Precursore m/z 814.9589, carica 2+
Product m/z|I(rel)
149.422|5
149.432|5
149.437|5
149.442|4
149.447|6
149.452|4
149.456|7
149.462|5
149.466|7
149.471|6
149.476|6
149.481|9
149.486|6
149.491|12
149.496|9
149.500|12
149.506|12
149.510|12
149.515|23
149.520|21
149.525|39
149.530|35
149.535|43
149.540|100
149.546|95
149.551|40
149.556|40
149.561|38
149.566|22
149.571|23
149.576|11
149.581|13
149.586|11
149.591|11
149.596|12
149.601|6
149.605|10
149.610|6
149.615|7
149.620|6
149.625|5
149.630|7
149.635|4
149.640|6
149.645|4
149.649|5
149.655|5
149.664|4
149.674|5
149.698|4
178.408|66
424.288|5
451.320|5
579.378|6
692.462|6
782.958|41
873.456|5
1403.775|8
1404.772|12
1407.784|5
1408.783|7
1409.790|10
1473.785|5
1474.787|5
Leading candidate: unassigned

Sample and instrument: Material from Homo sapiens was analysed. The sample: strain: HCT116; material: cell lysate; extract: soluble fraction after 48-58 °C heat gradient; multiplexed treatments: water control, O-acetyl-ADP-ribose, ADP-ribose, nicotinamide, NAD, AMP (1 mM each). For digestion, trypsin was used. Instrument: Orbitrap Fusion Lumos; fragmentation: HCD.